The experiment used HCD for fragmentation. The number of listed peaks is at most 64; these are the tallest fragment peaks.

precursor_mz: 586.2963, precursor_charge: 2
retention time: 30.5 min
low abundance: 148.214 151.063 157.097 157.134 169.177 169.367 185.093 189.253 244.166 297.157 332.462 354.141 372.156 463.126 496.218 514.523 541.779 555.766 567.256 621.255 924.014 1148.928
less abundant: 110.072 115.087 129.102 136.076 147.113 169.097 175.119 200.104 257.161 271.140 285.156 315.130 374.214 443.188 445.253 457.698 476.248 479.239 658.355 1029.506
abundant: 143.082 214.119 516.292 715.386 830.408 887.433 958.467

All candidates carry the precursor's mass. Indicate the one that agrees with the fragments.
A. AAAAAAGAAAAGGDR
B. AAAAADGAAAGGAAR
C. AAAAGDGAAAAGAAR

C

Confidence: 0.99
Identified fragments: a2 115.087, b2 143.082, y1 175.119, internal AAG 200.104, b3 214.119, a4 257.161, internal AAAG 271.140, b4 285.156, internal AAGD 315.130, y4 374.214, y5 445.253, b7-H2O 496.218, y6 516.292, b8-H2O 567.256, y9 715.386, y10 830.408, y11 887.433, y12 958.467, y13 1029.506